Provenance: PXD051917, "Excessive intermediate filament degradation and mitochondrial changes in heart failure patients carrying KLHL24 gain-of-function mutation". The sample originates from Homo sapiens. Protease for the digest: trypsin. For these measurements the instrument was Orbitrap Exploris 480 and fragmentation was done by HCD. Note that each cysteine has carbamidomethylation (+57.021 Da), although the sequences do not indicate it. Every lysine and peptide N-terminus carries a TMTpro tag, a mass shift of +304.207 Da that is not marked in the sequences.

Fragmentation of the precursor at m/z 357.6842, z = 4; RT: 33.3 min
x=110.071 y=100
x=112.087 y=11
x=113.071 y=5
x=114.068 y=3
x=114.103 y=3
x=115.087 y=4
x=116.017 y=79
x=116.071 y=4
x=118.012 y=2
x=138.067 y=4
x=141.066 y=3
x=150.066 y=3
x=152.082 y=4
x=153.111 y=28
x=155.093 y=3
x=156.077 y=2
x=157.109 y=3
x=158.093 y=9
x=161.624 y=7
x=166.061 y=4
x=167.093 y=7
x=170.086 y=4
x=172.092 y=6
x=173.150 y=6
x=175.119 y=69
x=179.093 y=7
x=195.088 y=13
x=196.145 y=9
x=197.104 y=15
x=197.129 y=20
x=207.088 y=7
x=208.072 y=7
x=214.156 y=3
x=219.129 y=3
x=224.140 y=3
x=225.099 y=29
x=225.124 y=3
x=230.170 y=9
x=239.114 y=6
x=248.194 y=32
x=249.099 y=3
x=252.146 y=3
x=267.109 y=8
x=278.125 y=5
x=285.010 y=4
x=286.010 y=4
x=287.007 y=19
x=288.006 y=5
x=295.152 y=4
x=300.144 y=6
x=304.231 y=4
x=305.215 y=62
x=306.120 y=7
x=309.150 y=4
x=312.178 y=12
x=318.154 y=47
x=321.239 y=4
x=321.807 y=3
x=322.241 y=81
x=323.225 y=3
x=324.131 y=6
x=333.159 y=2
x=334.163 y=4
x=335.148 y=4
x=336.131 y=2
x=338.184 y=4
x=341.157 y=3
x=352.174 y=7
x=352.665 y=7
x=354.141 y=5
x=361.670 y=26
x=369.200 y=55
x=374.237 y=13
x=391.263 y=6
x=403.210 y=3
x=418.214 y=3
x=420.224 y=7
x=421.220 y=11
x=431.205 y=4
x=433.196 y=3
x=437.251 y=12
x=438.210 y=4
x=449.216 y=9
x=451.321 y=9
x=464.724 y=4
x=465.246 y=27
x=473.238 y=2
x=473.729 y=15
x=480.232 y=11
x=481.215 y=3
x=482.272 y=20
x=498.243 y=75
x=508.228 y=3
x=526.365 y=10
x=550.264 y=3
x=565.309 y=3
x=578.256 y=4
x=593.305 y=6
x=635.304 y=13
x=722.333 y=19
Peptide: CQLSHEGHR
Estimated confidence: 0.99
Other possibilities: nothing close
PTMs: only the fixed ones
Calculated monoisotopic mass: 1426.7060 Da
Matched intensity: 57%
Backbone bonds with an ion: 8 of 8
Protein match: Obscurin (OBSCN, Q5VST9)
Protein positions: 3141-3149
Species: Homo sapiens
Order not shown by the fragments: none
Fragment annotation: 175.119 -> y1, 312.178 -> y2, 369.200 -> y3, 498.243 -> y4, 635.304 -> y5, 318.154 -> y5(2+), 722.333 -> y6, 361.670 -> y6(2+), 418.214 -> y7(2+), 465.246 -> b1, 593.305 -> b2, 157.109 -> y1-H2O, 158.093 -> y1-NH3, 295.152 -> y2-NH3, 352.174 -> y3-NH3, 480.232 -> y4-H2O, 481.215 -> y4-NH3, 309.150 -> y5-H2O(2+), 352.665 -> y6-H2O(2+), 473.238 -> y8-H2O(2+), 473.729 -> y8-NH3(2+), 550.264 -> b7-NH3(2+), 437.251 -> a1, 565.309 -> a2, 167.093 -> int. GH-CO, 195.088 -> int. GH, 197.104 -> int. SH-CO, 207.088 -> int. SH-H2O, 225.099 -> int. SH, 239.114 -> int. HE-CO, 249.099 -> int. HE-H2O, 267.109 -> int. HE, 306.120 -> int. HEG-H2O, 324.131 -> int. HEG, 336.131 -> int. SHE-H2O, 338.184 -> int. LSH, 354.141 -> int. SHE, 110.071 -> imm(H), 112.087 -> imm(R-NH3), 305.215 -> intact tag